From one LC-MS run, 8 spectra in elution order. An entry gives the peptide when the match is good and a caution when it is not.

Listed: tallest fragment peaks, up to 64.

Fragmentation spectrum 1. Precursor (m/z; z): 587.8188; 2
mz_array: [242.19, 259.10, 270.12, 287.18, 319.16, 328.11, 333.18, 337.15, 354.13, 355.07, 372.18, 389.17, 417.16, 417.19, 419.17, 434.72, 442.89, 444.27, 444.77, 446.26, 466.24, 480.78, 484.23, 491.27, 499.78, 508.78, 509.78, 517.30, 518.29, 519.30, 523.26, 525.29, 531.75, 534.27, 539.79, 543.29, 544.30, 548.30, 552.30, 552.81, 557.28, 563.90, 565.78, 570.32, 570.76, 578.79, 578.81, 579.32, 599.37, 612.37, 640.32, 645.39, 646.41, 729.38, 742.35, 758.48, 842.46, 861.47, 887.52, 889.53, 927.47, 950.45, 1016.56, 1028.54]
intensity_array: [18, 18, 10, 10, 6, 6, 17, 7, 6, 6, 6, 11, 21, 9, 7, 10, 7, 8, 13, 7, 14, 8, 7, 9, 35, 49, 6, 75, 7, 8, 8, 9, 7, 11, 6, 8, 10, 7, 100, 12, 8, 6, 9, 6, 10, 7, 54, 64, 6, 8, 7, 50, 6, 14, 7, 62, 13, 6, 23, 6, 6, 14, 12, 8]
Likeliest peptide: ASEQ(deam)LKALGEK
Chance of being right: 0.99
Other candidates: none
Cleavages seen: 8 of 10
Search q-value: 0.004
Protein match: Apolipoprotein A-I (APOA1, P15497)
Location: 218-228
Protein's organism: Bos taurus
Measured neutral mass: 1173.623 Da
Annotated peaks:
* 333.18 = y3
* 389.17 = a4
* 417.16 = b4
* 444.27 = y8++
* 446.26 = y4
* 499.78 = y9-H2O++
* 508.78 = y9++
* 517.30 = y5
* 543.29 = y10-H2O++
* 552.30 = y10++
* 578.81 = precursor-H2O++
* 579.32 = precursor-H2O++ iso1
* 640.32 = b6-H2O
* 645.39 = y6
* 729.38 = b7
* 758.48 = y7
* 842.46 = b8
* 887.52 = y8
* 1016.56 = y9

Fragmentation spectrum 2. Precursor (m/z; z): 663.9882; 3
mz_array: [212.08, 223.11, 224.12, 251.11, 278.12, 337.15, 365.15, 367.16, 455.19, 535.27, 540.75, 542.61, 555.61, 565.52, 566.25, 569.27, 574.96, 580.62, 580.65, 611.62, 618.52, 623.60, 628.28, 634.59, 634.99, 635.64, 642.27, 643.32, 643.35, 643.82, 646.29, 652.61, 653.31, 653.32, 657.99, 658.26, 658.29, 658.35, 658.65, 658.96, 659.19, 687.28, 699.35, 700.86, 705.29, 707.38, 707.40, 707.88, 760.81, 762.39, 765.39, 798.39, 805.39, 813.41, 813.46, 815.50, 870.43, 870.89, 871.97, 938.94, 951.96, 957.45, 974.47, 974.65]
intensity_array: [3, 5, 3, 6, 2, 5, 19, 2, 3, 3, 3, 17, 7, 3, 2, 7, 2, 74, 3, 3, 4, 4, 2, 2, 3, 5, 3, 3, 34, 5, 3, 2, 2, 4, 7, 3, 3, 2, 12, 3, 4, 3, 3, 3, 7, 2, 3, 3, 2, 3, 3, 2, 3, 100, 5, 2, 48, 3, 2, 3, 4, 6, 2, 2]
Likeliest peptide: SYNPDQPSKPNNIESATK
Chance of being right: 0.90
Other candidates: none
Cleavages seen: 7 of 17
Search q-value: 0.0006
Protein match: Fibrinogen gamma-B chain (FGG, P12799)
Location: 91-108
Protein's organism: Bos taurus
Measured neutral mass: 1988.943 Da
Annotated peaks:
* 223.11 = a2
* 251.11 = b2
* 337.15 = a3
* 365.15 = b3
* 455.19 = int(NPDQ)
* 535.27 = y5
* 542.61 = y15+++
* 580.62 = y16+++
* 643.35 = y12++
* 653.32 = int(PDQPSK)
* 657.99 = precursor-H2O+++
* 687.28 = b6-H2O
* 705.29 = b6
* 707.38 = y13++
* 707.88 = y13++ iso1
* 762.39 = y7
* 813.41 = y15++
* 870.43 = y16++
* 951.96 = y17++

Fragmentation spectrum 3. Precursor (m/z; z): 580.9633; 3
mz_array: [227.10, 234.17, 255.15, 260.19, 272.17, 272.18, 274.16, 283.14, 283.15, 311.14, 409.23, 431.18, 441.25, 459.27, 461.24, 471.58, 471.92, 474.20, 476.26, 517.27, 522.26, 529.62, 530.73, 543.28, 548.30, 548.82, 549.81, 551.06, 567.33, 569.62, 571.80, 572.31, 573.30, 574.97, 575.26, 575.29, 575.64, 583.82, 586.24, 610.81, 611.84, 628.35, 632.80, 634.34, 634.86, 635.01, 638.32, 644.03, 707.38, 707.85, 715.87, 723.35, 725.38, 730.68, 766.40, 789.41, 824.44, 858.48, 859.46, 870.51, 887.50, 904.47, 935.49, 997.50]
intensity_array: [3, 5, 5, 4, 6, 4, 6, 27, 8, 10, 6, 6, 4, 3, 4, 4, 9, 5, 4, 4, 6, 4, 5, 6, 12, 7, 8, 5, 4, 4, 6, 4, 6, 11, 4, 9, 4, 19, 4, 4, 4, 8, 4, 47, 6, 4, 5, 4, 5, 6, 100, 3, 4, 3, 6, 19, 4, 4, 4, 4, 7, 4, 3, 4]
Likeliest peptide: YFYTAVS(fo)RPGLGEPR
Chance of being right: 0.85
Other candidates: something else [0.15]
Cleavages seen: 9 of 14
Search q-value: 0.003
Measured neutral mass: 1739.868 Da
Annotated peaks:
* 227.10 = int(EP)
* 255.15 = y2-NH3
* 272.17 = y2
* 283.14 = a2
* 311.14 = b2
* 441.25 = y8++
* 474.20 = b3
* 548.30 = y10++
* 574.97 = precursor-H2O+++
* 575.26 = b4
* 575.29 = precursor-NH3+++
* 583.82 = y11++
* 628.35 = y6
* 634.34 = y12++
* 707.38 = y7-H2O
* 715.87 = y13++
* 725.38 = y7
* 789.41 = y14++

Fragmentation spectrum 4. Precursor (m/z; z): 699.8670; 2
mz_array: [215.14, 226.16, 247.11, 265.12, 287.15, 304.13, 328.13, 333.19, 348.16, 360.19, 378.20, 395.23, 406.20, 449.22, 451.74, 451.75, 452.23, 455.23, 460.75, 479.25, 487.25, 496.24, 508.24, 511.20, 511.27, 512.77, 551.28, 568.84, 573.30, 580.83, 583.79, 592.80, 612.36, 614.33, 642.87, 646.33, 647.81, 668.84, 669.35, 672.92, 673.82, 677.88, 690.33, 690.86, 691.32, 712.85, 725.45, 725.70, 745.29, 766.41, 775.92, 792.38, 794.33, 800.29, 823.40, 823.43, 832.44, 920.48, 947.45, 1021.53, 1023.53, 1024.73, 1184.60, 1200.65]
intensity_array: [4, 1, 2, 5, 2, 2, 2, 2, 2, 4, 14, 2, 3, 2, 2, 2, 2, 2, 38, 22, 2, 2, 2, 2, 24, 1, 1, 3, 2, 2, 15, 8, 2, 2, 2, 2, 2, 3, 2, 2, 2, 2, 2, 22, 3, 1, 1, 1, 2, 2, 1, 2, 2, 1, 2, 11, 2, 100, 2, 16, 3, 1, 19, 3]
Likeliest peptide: TIYTPGS(fo)TVLYR
Chance of being right: 0.25
Other candidates: TIYTPGST(fo)VLYR [0.15]; something else [0.60]
Same sequence; the site is what is uncertain.
Measured neutral mass: 1397.719 Da
Annotated peaks (best match):
* 215.14 = b2
* 360.19 = b3-H2O
* 378.20 = b3
* 451.74 = y8-H2O++
* 452.23 = y8-NH3++
* 460.75 = y8++
* 479.25 = b4
* 511.27 = y9++
* 583.79 = y10-H2O++
* 592.80 = y10++
* 690.86 = precursor-H2O++
* 766.41 = y6
* 823.43 = y7
* 920.48 = y8
* 1021.53 = y9
* 1184.60 = y10

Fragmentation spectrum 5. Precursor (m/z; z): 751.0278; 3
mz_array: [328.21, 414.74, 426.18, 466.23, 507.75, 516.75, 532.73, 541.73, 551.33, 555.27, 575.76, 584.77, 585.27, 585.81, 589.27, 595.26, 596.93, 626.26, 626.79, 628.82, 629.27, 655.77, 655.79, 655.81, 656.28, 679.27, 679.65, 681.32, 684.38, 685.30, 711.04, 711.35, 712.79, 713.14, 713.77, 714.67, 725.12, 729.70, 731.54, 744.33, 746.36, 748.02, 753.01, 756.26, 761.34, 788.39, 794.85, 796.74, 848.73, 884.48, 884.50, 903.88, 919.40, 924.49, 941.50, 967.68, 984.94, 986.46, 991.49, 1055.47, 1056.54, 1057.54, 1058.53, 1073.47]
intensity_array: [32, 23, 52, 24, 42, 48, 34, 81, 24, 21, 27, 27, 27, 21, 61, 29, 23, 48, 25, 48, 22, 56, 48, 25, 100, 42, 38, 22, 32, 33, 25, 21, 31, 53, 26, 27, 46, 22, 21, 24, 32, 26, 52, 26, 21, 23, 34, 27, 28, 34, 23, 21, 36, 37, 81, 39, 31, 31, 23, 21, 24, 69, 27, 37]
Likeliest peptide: IM(ox)KGEADAM(diox)SLDGGYLYIAGK
Chance of being right: 0.40
Other candidates: something else [0.60]
Measured neutral mass: 2250.062 Da
Annotated peaks:
* 532.73 = b10-H2O++
* 541.73 = b10++
* 551.33 = y5
* 589.27 = b11-H2O++
* 655.79 = b12++
* 712.79 = b14++
* 744.33 = b7-NH3
* 761.34 = b7
* 884.48 = y8
* 924.49 = y9-NH3
* 941.50 = y9
* 1056.54 = y10

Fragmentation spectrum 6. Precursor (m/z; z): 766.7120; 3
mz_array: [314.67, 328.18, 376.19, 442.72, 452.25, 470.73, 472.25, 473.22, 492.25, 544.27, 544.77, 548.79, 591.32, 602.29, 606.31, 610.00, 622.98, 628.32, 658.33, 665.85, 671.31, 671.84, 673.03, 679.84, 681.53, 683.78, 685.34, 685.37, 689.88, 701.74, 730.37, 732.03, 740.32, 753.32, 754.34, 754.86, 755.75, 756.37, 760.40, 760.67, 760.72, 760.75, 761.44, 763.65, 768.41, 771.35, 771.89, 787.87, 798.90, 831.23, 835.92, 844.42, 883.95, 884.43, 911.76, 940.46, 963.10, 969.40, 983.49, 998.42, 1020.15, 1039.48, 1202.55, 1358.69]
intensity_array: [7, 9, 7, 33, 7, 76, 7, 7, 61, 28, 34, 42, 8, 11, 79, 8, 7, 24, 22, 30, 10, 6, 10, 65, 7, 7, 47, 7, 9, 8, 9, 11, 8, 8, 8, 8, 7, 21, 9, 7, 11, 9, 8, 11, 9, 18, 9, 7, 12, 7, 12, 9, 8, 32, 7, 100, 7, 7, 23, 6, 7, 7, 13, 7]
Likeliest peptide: THFSPSNIVLDFPSAGP(ox)GPWR
Chance of being right: 0.40
Other candidates: THFSPSNIVLDFPSAGPGPW(ox)R [0.30]; something else [0.30]
Same sequence; the site is what is uncertain.
Measured neutral mass: 2297.114 Da
Annotated peaks (best match):
* 314.67 = y5++
* 376.19 = int(LDF)
* 442.72 = b8++
* 470.73 = y9++
* 473.22 = b4
* 492.25 = b9++
* 544.27 = y10++
* 544.77 = y10++ iso1
* 548.79 = b10++
* 606.31 = b11++
* 628.32 = y5
* 658.33 = y12++
* 679.84 = b12++
* 685.34 = y6
* 753.32 = b7-H2O
* 756.37 = y7
* 760.72 = precursor-H2O+++
* 771.35 = b7
* 771.89 = b14++
* 798.90 = b15-NH3++
* 835.92 = b16++
* 884.43 = b8
* 940.46 = y9
* 983.49 = b9
* 1202.55 = y11
* 1358.69 = b12

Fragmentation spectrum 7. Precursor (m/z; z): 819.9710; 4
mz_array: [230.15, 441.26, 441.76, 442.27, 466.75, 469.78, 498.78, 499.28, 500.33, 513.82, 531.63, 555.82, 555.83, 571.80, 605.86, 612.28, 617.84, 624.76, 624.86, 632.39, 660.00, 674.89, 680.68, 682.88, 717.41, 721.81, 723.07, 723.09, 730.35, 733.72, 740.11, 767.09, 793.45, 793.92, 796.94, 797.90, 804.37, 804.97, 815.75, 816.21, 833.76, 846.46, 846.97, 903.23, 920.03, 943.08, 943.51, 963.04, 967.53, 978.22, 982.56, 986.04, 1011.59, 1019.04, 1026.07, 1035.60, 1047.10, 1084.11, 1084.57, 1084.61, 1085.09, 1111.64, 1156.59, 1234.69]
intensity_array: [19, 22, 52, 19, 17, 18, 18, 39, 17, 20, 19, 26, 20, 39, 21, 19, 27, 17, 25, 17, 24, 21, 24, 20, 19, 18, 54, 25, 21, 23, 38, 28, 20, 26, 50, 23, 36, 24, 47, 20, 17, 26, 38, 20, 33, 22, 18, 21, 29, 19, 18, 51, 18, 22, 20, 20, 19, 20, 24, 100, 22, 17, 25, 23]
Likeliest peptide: no reliable match
Measured neutral mass: 3275.855 Da

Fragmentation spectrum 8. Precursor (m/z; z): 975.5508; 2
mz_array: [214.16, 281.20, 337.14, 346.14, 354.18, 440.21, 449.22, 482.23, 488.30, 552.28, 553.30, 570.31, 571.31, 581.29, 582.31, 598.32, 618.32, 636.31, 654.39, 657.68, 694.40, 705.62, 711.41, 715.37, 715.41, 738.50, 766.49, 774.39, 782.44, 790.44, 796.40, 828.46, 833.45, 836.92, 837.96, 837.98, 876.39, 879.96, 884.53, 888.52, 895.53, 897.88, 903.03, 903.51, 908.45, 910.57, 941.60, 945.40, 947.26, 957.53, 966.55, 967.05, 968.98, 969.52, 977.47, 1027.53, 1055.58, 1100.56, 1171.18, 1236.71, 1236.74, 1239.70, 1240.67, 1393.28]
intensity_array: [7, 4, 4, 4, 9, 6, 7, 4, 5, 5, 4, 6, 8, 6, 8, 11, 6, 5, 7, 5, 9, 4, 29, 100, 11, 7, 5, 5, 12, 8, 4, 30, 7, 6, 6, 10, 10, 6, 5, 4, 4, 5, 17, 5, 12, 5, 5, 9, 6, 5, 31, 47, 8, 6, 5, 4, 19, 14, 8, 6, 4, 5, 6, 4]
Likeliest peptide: QLEQVIAINLLPSRDIQ
Chance of being right: 0.70
Other candidates: something else [0.30]
Measured neutral mass: 1949.087 Da
Annotated peaks:
* 214.16 = a2
* 482.23 = b4-NH3
* 581.29 = b5-NH3
* 598.32 = b5
* 618.32 = y5
* 711.41 = b6
* 715.37 = y6
* 782.44 = b7
* 828.46 = y7
* 895.53 = b8
* 903.03 = y16-NH3++
* 966.55 = precursor-H2O++
* 967.05 = precursor-NH3++
* 1055.58 = y9
* 1239.70 = y11

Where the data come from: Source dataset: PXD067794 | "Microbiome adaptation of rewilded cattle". This sample is of Bos taurus origin. The sample: material: feces; setting: rewilded free-ranging herd, forest and coastal foraging; extract: microbial cell protein, in-gel tryptic digest. The proteins were cleaved with trypsin. Acquired on timsTOF Pro.